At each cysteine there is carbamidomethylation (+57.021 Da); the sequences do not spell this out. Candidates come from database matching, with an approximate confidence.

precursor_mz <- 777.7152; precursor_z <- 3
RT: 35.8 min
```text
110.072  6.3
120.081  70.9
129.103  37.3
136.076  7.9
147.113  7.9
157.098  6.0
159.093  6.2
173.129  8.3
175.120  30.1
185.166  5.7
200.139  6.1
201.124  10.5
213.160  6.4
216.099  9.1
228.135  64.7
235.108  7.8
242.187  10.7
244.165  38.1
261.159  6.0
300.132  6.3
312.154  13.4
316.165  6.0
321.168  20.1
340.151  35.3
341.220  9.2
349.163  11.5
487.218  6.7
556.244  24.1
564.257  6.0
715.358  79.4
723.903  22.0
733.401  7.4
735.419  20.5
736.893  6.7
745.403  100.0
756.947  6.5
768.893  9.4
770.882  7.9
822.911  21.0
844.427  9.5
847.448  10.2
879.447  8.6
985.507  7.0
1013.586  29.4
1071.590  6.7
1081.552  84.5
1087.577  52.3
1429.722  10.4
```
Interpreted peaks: {"y(9)": 1081.552, "y(13)++": 715.358, "F immonium": 120.081, "b(3)": 340.151, "y(1)": 175.120, "b(5)-H2O": 556.244, "y(15)++": 822.911, "a(3)": 312.154, "internal PHN": 349.163, "internal SL": 201.124, "y(13)": 1429.722, "y(7)": 847.448, "internal SQ": 216.099, "y(16)++": 879.447, "internal SL-CO": 173.129, "y(14)-NH3++": 770.882, "internal FS": 235.108, "y(6)": 733.401, "b(4)": 487.218, "H immonium": 110.072, "W immonium": 159.093}
Candidate: [Gln->pyro-Glu]-QEVFSLSQPGGHPHNWTAISR [good]
Formula: C104H151N31O31; Mass error: +1.9 ppm; Backbone bonds with an ion: 9 of 20; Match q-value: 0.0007; From protein: Nucleoporin NDC1 (Ndc1, Q8VCB1); Position in protein: 348-368; Protein's organism: Mus musculus

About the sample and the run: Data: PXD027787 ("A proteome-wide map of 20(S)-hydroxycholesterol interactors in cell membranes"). The sample comes from Mus musculus. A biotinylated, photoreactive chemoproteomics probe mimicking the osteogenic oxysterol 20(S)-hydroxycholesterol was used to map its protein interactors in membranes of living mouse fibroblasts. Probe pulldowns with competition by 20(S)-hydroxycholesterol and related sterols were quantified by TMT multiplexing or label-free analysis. Biotinylated probe pulldowns from NIH3T3 cell lysates; on-bead reduction, alkylation and trypsin digestion; C18 stage-tip desalting; TMT6/TMT10 labelling or label-free; Orbitrap Eclipse with real-time search and Q Exactive HF. Experimental condition: strain: NIH3T3; material: cell lysate; extract: biotinylated 20(S)-hydroxycholesterol probe pulldown. enzyme=trypsin. Fragment ions were generated by HCD.